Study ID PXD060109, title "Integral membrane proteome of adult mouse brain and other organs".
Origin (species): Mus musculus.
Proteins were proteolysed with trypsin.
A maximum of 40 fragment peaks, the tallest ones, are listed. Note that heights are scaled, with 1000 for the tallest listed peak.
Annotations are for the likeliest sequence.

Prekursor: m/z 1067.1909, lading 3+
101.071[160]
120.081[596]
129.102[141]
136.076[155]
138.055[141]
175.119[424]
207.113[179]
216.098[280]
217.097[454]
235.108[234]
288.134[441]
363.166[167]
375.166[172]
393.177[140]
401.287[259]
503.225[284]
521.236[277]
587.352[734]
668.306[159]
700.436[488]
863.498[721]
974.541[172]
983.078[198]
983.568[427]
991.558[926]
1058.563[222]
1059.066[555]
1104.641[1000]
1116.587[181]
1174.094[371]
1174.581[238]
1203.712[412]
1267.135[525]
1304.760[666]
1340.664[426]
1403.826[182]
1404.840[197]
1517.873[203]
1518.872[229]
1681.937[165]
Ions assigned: {"y1+": 175.119, "y3+": 401.287, "y5+": 587.352, "y6+": 700.436, "y7+": 863.498, "y8+": 991.558, "y9+": 1104.641, "y10+": 1203.712, "y11+": 1304.760, "y12+": 1403.826, "y13+": 1517.873, "y16++": 983.078, "y17++": 1058.563, "b2+": 235.108, "b4+": 393.177, "b5+": 521.236, "b6+": 668.306, "b2-H2O+": 217.097, "b3-H2O+": 288.134, "b4-H2O+": 375.166, "b5-H2O+": 503.225, "a2+": 207.113, "int. SQ": 216.098, "int. SQF": 363.166, "Q immonium": 101.071, "F immonium": 120.081, "Y immonium": 136.076, "y17++ isotope": 1059.066, "y12+ isotope": 1404.840, "y13+ isotope": 1518.872}
Proposed peptide: FSASQFWDDC(triox)RKYNVTVIQYIGELLR
P(correct): 80%